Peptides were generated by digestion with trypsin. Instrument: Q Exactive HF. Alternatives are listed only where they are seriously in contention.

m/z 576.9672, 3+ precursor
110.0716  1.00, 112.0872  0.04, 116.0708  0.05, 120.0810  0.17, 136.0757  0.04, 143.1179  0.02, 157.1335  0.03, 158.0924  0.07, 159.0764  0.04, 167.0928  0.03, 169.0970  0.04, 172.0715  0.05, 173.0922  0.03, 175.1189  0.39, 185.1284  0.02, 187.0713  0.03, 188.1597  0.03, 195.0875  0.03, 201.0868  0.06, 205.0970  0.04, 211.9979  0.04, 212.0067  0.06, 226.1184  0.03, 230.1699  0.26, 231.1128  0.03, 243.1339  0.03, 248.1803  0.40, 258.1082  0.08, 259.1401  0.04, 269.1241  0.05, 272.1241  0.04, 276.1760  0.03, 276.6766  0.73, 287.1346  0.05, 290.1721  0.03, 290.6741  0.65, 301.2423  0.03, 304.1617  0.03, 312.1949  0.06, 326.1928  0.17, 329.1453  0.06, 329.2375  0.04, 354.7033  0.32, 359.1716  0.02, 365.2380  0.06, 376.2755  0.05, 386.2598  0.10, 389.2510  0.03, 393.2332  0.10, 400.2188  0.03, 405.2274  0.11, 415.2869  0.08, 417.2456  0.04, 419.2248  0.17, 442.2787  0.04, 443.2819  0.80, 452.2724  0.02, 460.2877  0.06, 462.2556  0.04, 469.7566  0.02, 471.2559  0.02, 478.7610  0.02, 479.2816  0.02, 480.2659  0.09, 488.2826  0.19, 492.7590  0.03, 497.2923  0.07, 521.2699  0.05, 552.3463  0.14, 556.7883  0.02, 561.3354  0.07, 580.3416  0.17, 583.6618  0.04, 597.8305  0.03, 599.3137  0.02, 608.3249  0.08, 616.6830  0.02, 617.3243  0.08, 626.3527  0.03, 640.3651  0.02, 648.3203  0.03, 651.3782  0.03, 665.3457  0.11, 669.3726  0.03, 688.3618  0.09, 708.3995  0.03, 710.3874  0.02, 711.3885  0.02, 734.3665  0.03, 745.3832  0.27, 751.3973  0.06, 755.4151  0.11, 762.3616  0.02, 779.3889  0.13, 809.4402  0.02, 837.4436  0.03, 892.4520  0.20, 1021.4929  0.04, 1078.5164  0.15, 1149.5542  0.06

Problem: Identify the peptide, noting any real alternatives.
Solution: (+229.16)-VGGHAGEFGAEALER (99%)

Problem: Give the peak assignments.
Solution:
  175.1189 y1
  304.1617 y2
  417.2456 y3
  488.2826 y4
  617.3243 y5
  688.3618 y6
  745.3832 y7
  892.4520 y8
  1021.4929 y9
  1078.5164 y10
  1149.5542 y11
  329.2375 b1
  386.2598 b2
  443.2819 b3
  580.3416 b4
  290.6741 b4^2+
  651.3782 b5
  326.1928 b5^2+
  708.3995 b6
  354.7033 b6^2+
  837.4436 b7
  419.2248 b7^2+
  492.7590 b8^2+
  521.2699 b9^2+
  556.7883 b10^2+
  158.0924 y1-NH3
  287.1346 y2-NH3
  400.2188 y3-NH3
  471.2559 y4-NH3
  599.3137 y5-H2O
  301.2423 a1
  415.2869 a3
  552.3463 a4
  157.1335 internal AL-CO
  159.0764 internal GE-CO
  167.0928 internal GH-CO
  173.0922 internal AE-CO
  185.1284 internal AL
  187.0713 internal GE
  195.0875 internal GH
  201.0868 internal AE
  205.0970 internal FG
  243.1339 internal LE
  258.1082 internal AGE
  272.1241 internal AEA
  329.1453 internal GAEA
  110.0716 imm H
  112.0872 imm R-NH3
  120.0810 imm F
  230.1699 intact tag

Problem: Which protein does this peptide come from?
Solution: Globin domain-containing protein (A0A3Q2I7K7), residues 18 to 32 (other genes whose proteins hold it: 1).

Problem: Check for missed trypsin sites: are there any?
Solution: None present.

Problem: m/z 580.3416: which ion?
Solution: mz=580.3416; ion=b4; description=the first 4 residues (VGGH), charge 1+

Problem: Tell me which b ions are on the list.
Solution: b1, b2, b3, b4, b5, b6, b7, b8, b9 and b10.